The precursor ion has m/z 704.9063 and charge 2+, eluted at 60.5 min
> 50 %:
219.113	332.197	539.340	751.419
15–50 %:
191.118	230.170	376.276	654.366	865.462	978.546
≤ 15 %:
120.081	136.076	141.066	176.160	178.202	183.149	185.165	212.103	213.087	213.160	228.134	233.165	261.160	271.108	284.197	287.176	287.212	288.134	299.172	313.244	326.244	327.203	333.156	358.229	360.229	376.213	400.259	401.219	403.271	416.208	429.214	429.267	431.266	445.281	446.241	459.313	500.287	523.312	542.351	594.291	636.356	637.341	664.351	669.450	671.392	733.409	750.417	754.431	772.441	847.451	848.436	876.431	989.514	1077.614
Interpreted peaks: 376.276 y1, 539.340 y2, 654.366 y3, 751.419 y4, 865.462 y5, 978.546 y6, 1077.614 y7, 219.113 b2, 332.197 b3, 431.266 b4, 636.356 y3-H2O, 637.341 y3-NH3, 733.409 y4-H2O, 847.451 y5-H2O, 848.436 y5-NH3, 191.118 a2, 403.271 a4, 185.165 internal IV-CO, 212.103 internal NP, 213.087 internal PD, 213.160 internal IV, 228.134 internal LN, 233.165 internal FI-CO, 261.160 internal FI, 326.244 internal IVL, 327.203 internal VLN, 360.229 internal FIV, 120.081 Imm-F, 136.076 Imm-Y, 230.170 tag ion
Putative IDs:
1. AFIVLNPDYK(tmt) (99%)
Modified residues: a TMT 6/10/11-plex tag on K10 | Chemical formula: C65[13C]4H106N13[15N]O17 | Monoisotopic mass: 1407.7965 Da | Precursor mass error: +1.1 ppm | Share of listed intensity explained: 83% | Backbone bonds with an ion: 8 of 9 | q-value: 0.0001 | Species: Mus musculus | Measured neutral mass: 1407.798 Da

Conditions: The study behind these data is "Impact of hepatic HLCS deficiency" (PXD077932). The sample was taken from Mus musculus. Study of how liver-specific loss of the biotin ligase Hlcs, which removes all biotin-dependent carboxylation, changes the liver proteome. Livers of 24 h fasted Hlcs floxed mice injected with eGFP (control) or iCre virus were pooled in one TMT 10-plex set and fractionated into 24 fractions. Enzyme: trypsin. Setup: Orbitrap Fusion Lumos, HCD.